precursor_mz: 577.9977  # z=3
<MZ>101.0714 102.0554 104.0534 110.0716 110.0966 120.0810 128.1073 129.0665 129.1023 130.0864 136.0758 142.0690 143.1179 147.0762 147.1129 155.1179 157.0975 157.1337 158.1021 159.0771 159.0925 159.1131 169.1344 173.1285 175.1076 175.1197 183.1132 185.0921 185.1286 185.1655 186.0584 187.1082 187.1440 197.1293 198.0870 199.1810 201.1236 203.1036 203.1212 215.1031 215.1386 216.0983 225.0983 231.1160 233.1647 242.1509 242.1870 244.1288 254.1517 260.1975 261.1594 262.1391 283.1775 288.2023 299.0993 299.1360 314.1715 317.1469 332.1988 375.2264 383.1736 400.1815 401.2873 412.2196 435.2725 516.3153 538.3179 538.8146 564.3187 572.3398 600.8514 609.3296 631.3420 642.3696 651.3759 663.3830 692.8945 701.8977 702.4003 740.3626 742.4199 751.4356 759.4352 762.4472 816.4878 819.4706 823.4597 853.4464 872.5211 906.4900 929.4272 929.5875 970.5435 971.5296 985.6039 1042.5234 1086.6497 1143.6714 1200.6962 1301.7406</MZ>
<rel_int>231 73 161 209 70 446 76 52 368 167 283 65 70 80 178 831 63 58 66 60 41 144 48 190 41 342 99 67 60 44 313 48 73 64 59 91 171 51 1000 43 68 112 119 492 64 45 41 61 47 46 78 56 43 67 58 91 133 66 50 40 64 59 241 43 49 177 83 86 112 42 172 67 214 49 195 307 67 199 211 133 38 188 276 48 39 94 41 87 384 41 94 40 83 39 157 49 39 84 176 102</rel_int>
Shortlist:
  VMVTTGGTILKDDILR (0.99)
Formula: C75H134N20O24S | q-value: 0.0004 | Order not shown by the fragments: V1-M2
Ion assignments:
| m/z | ion |
|---|---|
| 203.1212 | a2 |
| 231.1160 | b2 |
| 872.5211 | y7 |
| 175.1197 | y1 |
| 759.4352 | y6 |
| 401.2873 | y3 |
| 631.3420 | y5 |
| 702.4003 | y13^2 iso1 |
| 701.8977 | y13^2 |
| 651.3759 | y12^2 |
| 751.4356 | y14^2 |
| 516.3153 | y4 |
| 1200.6962 | y11 |
| 600.8514 | y11^2 |
| 104.0534 | M immonium |
| 985.6039 | y8 |
| 216.0983 | TGG internal |
| 1301.7406 | y12 |
| 1143.6714 | y10 |
| 692.8945 | y13-H2O^2 |
| 288.2023 | y2 |
| 317.1469 | TTGG internal |
| 198.0870 | TGG-H2O internal |
| 642.3696 | y12-H2O^2 |
| 572.3398 | y10^2 |
| 1086.6497 | y9 |

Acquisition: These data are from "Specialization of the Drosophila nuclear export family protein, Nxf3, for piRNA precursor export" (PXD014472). The analysed material came from Drosophila melanogaster. Sample details: strain: w1118; material: ovary; genotype: wild type (control); time: 3-5 days old; treatment: Nxf3 immunoprecipitation; extract: anti-Nxf3 immunoprecipitate, on-bead trypsin digest. The protein sample was treated with trypsin for digestion. Peptides were fragmented with HCD and the spectra were recorded on Q Exactive HF.